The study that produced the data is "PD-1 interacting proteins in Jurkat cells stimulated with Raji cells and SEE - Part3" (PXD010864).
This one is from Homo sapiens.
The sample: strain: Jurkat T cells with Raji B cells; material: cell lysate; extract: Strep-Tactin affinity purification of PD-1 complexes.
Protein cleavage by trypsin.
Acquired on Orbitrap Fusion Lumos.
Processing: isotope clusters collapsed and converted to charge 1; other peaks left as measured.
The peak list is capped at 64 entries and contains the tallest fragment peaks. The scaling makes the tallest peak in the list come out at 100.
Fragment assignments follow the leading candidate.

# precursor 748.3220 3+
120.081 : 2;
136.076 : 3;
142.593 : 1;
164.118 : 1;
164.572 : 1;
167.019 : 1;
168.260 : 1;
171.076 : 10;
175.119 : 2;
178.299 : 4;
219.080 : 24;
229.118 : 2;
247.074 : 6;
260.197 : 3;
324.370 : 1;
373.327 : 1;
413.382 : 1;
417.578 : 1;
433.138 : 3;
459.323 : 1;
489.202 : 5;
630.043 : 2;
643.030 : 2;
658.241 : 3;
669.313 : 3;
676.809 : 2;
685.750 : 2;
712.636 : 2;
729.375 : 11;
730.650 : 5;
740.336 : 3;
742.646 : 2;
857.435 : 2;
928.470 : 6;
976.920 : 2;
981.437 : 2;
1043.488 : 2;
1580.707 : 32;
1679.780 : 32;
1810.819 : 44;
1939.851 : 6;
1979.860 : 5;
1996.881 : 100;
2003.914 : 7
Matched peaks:
* 175.119 = y1
* 729.375 = y5
* 857.435 = y6
* 928.470 = y7
* 740.336 = y12²⁺
* 1580.707 = y13
* 1679.780 = y14
* 1810.819 = y15
* 1939.851 = y16
* 1996.881 = y17
* 247.074 = b2
* 433.138 = b4
* 1979.860 = y17-NH3
* 219.080 = a2
* 742.646 = precursor-NH3³⁺
* 120.081 = imm(F)
* 136.076 = imm(Y)
Best candidate: DMGEMVTQGQTDAQYMFLR, carrying a sodium ion in place of a proton (+21.982 Da) at an undetermined site
Chance of being right: 0.90
Other possibilities: -
Species: Homo sapiens
Precursor neutral mass: 2241.944 Da